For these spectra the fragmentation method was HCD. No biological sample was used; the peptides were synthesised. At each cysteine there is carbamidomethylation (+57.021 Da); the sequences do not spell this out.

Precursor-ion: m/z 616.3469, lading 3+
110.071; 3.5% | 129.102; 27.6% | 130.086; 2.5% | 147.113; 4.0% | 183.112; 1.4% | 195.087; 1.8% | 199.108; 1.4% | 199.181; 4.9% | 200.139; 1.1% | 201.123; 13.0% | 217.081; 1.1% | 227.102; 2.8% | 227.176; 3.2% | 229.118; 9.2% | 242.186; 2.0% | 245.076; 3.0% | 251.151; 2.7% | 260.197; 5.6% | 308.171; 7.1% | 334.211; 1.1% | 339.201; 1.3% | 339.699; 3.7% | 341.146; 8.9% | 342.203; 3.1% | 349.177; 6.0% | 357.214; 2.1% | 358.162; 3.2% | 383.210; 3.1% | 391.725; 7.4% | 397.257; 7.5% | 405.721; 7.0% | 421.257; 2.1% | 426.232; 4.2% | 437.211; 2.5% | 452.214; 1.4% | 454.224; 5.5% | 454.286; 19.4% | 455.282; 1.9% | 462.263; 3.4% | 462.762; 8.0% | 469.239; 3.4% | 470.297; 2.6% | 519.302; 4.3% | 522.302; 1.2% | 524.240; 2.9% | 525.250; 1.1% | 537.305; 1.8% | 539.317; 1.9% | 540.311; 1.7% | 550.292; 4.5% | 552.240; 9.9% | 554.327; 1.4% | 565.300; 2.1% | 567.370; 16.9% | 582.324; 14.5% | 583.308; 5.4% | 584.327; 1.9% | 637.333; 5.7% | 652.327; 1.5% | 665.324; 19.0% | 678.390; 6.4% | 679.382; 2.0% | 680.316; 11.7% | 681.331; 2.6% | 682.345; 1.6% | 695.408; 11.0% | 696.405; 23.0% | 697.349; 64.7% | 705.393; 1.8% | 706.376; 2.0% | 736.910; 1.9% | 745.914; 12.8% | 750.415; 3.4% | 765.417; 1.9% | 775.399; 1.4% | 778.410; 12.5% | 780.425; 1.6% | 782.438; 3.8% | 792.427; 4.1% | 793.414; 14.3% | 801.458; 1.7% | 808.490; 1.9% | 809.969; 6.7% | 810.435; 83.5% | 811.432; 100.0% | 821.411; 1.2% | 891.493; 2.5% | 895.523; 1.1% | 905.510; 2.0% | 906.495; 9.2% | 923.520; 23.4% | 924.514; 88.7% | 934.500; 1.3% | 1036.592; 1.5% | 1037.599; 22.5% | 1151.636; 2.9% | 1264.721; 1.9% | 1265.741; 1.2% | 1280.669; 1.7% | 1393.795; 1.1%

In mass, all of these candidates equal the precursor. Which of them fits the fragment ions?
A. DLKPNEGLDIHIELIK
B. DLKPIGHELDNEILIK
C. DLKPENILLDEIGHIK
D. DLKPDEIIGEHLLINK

C, sequence DLKPENILLDEIGHIK.

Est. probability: 99%
What each peak is:
* 147.11 = y1+
* 260.20 = y2+
* 397.26 = y3+
* 696.41 = y6+
* 811.43 = y7+
* 924.51 = y8+
* 462.76 = y8++
* 1037.60 = y9+
* 519.30 = y9++
* 1264.72 = y11+
* 745.91 = y13++
* 809.97 = y14++
* 540.31 = y14+++
* 229.12 = b2+
* 357.21 = b3+
* 583.31 = b5+
* 697.35 = b6+
* 349.18 = b6++
* 810.44 = b7+
* 405.72 = b7++
* 923.52 = b8+
* 462.26 = b8++
* 1036.59 = b9+
* 1151.64 = b10+
* 1280.67 = b11+
* 129.10 = y1-H2O+
* 130.09 = y1-NH3+
* 242.19 = y2-H2O+
* 678.39 = y6-H2O+
* 679.38 = y6-NH3+
* 339.70 = y6-H2O++
* 736.91 = y13-H2O++
* 801.46 = y14-NH3++
* 339.20 = b3-H2O+
* 565.30 = b5-H2O+
* 680.32 = b6-NH3+
* 792.43 = b7-H2O+
* 793.41 = b7-NH3+
* 905.51 = b8-H2O+
* 906.50 = b8-NH3+
* 201.12 = a2+
* 782.44 = a7+
* 895.52 = a8+
* 195.09 = internal-GH
* 199.11 = internal-PE-CO
* 199.18 = internal-IL-CO
* 217.08 = internal-DE-CO
* 227.10 = internal-PE
* 227.18 = internal-IL
* 245.08 = internal-DE
* 251.15 = internal-HI
* 308.17 = internal-IGH
* 341.15 = internal-PEN
* 342.20 = internal-LLD
* 358.16 = internal-LDE
* 421.26 = internal-IGHI
* 437.21 = internal-EIGH
* 469.24 = internal-KPEN
* 110.07 = H immonium